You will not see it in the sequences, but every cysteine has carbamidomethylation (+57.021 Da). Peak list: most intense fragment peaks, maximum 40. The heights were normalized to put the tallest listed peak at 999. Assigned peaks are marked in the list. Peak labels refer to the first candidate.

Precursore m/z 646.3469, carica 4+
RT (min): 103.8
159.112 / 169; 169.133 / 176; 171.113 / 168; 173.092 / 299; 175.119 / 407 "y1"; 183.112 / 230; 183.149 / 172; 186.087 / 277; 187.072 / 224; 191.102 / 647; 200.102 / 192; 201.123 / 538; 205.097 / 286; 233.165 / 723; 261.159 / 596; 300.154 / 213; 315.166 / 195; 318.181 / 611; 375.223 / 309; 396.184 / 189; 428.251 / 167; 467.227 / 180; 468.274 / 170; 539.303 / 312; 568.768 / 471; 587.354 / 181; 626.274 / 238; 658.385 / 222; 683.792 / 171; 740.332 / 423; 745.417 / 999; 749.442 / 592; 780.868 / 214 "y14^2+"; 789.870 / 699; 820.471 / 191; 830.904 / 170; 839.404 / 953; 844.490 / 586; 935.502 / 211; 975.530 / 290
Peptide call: LTPVTVGGVVVSNATLHNEDYIAGR, probability 0.60
Observed mass: 2581.358 Da
Probable co-eluting peptide: GFLMVSATPLTR (2+, m/z 646.85): 205.10 = b2; 318.18 = b3; 587.35 = y5; 658.39 = y6; 745.42 = y7; 844.49 = y8; 975.53 = y9

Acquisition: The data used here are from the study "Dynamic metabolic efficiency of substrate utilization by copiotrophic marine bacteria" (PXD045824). The study covers Alteromonas macleodii and Ruegeria pomeroyi DSS-3. Recorded for this sample: strain: DSS-3; material: cells; medium: acetate. The proteins had been digested by trypsin. Instrument | Orbitrap Fusion.